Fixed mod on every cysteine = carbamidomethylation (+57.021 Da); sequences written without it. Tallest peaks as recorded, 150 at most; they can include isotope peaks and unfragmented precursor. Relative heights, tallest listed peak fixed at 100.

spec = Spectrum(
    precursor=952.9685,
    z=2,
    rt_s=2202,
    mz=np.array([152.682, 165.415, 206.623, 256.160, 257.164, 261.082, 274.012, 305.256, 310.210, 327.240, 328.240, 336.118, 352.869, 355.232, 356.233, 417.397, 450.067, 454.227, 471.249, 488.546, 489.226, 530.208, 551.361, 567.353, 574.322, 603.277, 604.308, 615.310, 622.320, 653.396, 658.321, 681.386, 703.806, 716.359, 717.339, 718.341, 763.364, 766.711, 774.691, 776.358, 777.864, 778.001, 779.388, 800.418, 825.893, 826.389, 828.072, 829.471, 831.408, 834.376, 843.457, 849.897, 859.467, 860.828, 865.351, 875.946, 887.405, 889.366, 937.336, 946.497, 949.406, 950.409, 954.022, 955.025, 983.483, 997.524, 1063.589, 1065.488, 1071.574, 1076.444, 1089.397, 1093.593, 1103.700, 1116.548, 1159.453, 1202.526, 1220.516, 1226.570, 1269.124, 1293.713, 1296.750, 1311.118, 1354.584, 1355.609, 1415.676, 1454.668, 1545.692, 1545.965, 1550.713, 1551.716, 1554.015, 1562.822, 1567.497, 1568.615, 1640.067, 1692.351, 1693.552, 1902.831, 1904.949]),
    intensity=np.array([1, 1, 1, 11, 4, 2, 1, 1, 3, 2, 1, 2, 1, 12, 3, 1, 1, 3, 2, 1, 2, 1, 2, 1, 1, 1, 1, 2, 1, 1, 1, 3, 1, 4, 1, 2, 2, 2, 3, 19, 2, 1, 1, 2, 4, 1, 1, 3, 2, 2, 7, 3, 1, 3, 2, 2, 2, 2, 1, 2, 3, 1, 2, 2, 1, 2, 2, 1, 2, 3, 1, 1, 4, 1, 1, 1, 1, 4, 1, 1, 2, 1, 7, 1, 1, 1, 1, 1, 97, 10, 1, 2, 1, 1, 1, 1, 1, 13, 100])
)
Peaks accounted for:
834.376  y8
949.406  y9 +D
1354.584  y12 +EYL
1550.713  y14 +PV
256.160  b3 +GVV
355.232  b4 +V
551.361  b6 +PV
843.457  b8 +EY
1071.574  b10 +LD
327.240  a4
1904.949  precursor
717.339  PVEYLD internal
257.164  b3+i
328.240  a4+i
356.233  b4+i
950.409  y9+i
1551.716  y14+i
Possible sequences:
* GVVVPVEYLDDADESLGK (90%)
Modifications: none; Theoretical neutral mass: 1903.9415 Da; Mass error: -10.0 ppm; Share of listed intensity explained: 65%; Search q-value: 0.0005; Protein's organism: Periconia digitata; Order taken from the database: G1-V3, P5-V6, E7-Y8, D11-K18

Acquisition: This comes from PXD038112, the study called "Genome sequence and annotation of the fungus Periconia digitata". Species of origin: Periconia digitata. Recorded for this sample: strain: Y3 (CNCM I-4278); material: mycelium. Cleavage enzyme: trypsin. Note that the instrument was timsTOF Pro.